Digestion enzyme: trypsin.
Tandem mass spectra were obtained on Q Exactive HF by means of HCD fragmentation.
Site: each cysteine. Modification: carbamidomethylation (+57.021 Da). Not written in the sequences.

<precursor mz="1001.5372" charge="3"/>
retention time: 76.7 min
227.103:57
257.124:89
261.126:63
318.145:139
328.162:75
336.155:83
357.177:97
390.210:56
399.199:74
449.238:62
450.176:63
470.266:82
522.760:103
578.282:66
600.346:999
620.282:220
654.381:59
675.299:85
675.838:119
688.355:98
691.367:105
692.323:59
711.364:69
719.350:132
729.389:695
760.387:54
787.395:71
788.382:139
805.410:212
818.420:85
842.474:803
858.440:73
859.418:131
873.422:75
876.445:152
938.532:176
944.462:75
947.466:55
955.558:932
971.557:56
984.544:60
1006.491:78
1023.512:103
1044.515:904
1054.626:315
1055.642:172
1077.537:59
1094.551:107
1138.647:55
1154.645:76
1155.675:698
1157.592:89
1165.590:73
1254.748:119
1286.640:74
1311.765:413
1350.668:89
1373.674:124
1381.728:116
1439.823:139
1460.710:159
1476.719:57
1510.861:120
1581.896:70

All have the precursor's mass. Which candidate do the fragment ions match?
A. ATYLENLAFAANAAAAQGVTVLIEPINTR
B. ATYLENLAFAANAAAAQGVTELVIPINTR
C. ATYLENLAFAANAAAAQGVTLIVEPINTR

It's A: ATYLENLAFAANAAAAQGVTVLIEPINTR.

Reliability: 99%
Fragment ions:
- 227.103: int EP
- 257.124: int AAN
- 318.145: b3-H2O+
- 328.162: int AANA
- 336.155: b3+
- 357.177: int LEN
- 390.210: y3+
- 449.238: b4+
- 578.282: b5+
- 600.346: y5+
- 675.299: b6-NH3+
- 692.323: b6+
- 729.389: y6+
- 787.395: b7-H2O+
- 788.382: b7-NH3+
- 805.410: b7+
- 842.474: y7+
- 858.440: b8-H2O+
- 859.418: b8-NH3+
- 876.445: b8+
- 938.532: y8-NH3+
- 955.558: y8+
- 1006.491: b9-NH3+
- 1023.512: b9+
- 1054.626: y9+
- 1094.551: b10+
- 1138.647: y10-NH3+
- 1155.675: y10+
- 1165.590: b11+
- 1254.748: y11+
- 1311.765: y12+
- 1350.668: b13+
- 1439.823: y13+
- 1510.861: y14+
- 1581.896: y15+